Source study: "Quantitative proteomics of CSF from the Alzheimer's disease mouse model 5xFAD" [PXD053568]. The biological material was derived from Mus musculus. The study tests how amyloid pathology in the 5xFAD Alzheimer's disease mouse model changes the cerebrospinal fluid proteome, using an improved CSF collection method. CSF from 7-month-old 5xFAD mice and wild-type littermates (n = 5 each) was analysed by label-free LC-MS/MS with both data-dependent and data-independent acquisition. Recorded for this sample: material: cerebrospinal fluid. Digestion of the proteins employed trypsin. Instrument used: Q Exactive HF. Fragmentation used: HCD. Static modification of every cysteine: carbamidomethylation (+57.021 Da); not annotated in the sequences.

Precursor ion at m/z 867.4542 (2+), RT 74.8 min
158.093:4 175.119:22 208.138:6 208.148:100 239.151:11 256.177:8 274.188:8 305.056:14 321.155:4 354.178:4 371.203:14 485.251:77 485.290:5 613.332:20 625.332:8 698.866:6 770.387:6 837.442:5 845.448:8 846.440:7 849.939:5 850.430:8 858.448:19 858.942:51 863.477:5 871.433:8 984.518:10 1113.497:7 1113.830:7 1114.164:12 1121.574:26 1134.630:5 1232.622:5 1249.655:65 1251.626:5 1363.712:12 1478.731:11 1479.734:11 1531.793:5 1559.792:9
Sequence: VRDIEHLTGLDFYR
Posterior probability: 0.99
Other possibilities: nothing close
Monoisotopic mass: 1732.8897 Da
Mass error: +2.4 ppm
Explained intensity: 68%
Species: Mus musculus
Neutral mass: 1732.894 Da
Order not shown by the fragments: V1-R2, I4-E5, G9-L10
Fragment annotation:
ion	m/z
y1-NH3	158.093
y1	175.119
b2-NH3	239.151
b2	256.177
y2-NH3	321.155
b3-NH3	354.178
b3	371.203
y3	485.251
b5	613.332
b11++	625.332
b12++	698.866
y6	770.387
precursor-H2O++	858.448
precursor-NH3++	858.942
b7	863.477
y7	871.433
y8	984.518
y9	1121.574
b10	1134.630
b11-NH3	1232.622
b11	1249.655
y11	1363.712
y12	1478.731
y12 iso1	1479.734
a13	1531.793
b13	1559.792